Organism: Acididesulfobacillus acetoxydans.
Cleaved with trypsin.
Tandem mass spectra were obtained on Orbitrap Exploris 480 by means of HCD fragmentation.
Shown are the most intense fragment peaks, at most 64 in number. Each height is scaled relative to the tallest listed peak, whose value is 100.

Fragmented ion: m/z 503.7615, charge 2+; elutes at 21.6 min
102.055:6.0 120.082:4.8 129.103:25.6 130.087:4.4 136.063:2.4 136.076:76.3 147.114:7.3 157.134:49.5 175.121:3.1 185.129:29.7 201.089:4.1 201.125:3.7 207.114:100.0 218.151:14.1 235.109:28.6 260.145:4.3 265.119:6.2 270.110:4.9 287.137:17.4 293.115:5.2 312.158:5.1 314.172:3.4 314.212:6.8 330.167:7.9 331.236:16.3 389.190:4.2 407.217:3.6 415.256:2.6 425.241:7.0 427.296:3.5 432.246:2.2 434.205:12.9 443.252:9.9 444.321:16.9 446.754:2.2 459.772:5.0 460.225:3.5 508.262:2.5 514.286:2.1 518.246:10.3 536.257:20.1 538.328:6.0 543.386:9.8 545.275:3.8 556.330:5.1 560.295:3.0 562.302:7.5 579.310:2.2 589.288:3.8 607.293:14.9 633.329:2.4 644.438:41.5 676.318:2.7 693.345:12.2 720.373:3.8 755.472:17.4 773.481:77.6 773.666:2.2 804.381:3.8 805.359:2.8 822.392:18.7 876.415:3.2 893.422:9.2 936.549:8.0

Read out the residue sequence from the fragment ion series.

The precursor, m/z 503.7615 with charge state 2+, has neutral mass 1005.508 Da.

The y ions, taken from the C-terminus, build up from water plus a proton (19.018):
y ion 287.137: +268.119 = tentatively H + M, order unknown
y ion 434.205: +147.068 = F
y ion 562.302: +128.097 = K
y ion 693.345: +131.043 = M
y ion 822.392: +129.047 = E
y ion 893.422: +71.030 = A
End of the y ladder to MH+: 113.09 = L/I

b series, read from the N-terminus, starting from a proton (1.007):
b2 185.129: +184.122 = tentatively A + L/I, order unknown
b3 314.172: +129.043 = E
b ion 720.373: +406.201 = a gap, left open
Final b -> MH+ less water: 268.13 = a gap, left open

Putting the steps together: LAEMKF[gap 268.119]. This is not a full sequence. Any L could be I.

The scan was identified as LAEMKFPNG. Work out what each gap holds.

PNG weighs 268.117, for the gap of 268.119.
Whole peptide: calculated 1005.495 Da, measured 1005.508.

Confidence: 0.90
Peaks accounted for: a(2) 157.134; b(2) 185.129; EMKF internal 536.257; y(7) 822.392; y(3) 287.137; y(4) 434.205; y(6) 693.345; y(8) 893.422; y(5) 562.302; immonium E 102.055; y(3)-NH3 270.110; immonium F 120.082; EMK internal 389.190; y(5)-NH3 545.275; b(6) 720.373; y(7)-H2O 804.381; MKF internal 407.217; AEMK internal 460.225; b(3) 314.172; y(7)-NH3 805.359; y(6)-NH3 676.318
Probably co-isolated: AYETVLLAK/2 at m/z 504.29, with y(1) 147.114; y(2) 218.151; b(2) 235.109; y(3) 331.236; y(4) 444.321; y(5) 543.386; y(6) 644.438; y(7) 773.481; y(8) 936.549